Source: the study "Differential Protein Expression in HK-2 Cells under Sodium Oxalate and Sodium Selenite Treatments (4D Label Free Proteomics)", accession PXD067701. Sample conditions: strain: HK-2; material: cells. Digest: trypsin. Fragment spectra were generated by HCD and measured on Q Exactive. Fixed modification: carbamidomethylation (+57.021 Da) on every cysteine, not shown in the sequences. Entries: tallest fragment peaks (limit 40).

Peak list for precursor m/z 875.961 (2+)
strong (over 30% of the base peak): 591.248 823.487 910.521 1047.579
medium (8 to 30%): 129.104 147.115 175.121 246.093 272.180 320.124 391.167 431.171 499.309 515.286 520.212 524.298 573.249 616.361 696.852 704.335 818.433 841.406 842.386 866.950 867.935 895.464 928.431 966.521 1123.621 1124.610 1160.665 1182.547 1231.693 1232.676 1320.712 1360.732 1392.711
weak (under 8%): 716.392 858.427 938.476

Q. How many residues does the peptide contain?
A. It has 17 residues.

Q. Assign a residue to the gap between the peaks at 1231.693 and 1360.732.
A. Measured gap 129.039 versus residue mass 129.043: a match to glutamate (E).

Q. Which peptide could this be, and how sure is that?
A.
  DGFAEAIHSPQVAGVPR: near certain, 99%

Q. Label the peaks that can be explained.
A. 175.12 is y1, 320.12 is b3, 391.17 is b4, 499.31 is y5, 515.29 is y10-H2O++, 520.21 is b5, 524.30 is y10++, 591.25 is b6, 616.36 is y12++, 704.34 is b7, 716.39 is y14++, 818.43 is y16++, 823.49 is y8, 841.41 is b8, 866.95 is p-H2O++, 910.52 is y9, 928.43 is b9, 1047.58 is y10, 1160.67 is y11, 1231.69 is y12, 1360.73 is y13

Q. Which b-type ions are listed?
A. b3, b4, b5, b6, b7, b8 and b9.

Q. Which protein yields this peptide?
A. Nucleoprotein TPR (TPR, P12270), residues 2147 to 2163.

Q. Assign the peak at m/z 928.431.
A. Ion: b9. m/z: 928.431. Corresponds to the first 9 residues (DGFAEAIHS), charge 1+.

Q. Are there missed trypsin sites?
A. It has none.